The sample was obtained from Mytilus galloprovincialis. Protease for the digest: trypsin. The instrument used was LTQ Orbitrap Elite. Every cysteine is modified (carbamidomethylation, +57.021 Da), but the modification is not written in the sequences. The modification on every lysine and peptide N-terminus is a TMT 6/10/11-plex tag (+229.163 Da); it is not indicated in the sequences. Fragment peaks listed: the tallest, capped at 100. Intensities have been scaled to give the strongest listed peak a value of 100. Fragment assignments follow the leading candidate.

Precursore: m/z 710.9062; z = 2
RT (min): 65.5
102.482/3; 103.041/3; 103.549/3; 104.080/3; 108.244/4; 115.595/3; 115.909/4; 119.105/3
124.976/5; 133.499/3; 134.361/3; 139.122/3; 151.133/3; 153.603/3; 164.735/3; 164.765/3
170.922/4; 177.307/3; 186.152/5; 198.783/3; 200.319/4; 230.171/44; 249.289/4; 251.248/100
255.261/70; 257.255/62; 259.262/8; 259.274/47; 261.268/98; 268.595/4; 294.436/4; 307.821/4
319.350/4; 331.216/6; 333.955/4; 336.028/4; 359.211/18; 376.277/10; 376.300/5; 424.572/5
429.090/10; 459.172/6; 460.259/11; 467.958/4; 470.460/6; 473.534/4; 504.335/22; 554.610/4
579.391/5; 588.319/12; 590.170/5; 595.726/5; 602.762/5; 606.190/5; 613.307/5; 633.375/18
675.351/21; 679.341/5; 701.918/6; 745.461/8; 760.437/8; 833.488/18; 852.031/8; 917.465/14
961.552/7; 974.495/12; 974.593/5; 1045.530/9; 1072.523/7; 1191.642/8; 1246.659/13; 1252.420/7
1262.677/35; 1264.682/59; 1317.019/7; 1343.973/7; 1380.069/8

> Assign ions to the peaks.
230.171 is intact tag, 504.335 is y3, 675.351 is b4, 833.488 is y6, 633.375 is y4, 359.211 is b1, 917.465 is b6, 588.319 is b3, 974.495 is b7, 460.259 is b2, 376.277 is y1, 1045.530 is b8, 961.552 is y7, 331.216 is a1

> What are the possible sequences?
{"ETQSIEGAK": 0.99}

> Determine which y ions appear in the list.
y1, y3, y4, y6 and y7.